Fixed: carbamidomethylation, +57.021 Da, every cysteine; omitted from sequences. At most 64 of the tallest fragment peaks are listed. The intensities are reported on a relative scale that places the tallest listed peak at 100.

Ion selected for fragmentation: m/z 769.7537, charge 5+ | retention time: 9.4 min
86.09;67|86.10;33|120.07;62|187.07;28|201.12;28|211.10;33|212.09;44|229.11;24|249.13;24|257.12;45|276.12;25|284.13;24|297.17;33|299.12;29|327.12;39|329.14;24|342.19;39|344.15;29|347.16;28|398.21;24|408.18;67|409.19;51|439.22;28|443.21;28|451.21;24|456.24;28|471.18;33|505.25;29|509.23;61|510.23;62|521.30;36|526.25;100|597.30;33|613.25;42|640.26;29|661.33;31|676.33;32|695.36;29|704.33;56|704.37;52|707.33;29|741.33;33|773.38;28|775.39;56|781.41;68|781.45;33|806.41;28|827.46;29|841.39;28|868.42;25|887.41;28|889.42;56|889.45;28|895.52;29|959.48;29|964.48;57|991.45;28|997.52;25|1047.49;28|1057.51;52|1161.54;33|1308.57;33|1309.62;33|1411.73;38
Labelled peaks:
704.37	y7
775.39	y8 +A
889.45	y9 +N
1047.49	y11 +SA
1161.54	y12 +N
964.48	y19²⁺
1057.51	y21²⁺ +DA
Sequence: (pyro)-QASITM(ox)GPSGNSGAAAAFLDAALAQHVFNSANAGNDLSAK, 60%
Neutral mass: 3843.732 Da

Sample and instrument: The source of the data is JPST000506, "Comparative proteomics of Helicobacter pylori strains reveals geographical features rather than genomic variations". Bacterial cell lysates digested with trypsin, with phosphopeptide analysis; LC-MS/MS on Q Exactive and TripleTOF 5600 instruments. Experimental condition: organism: Helicobacter pylori. Digestion protease: trypsin.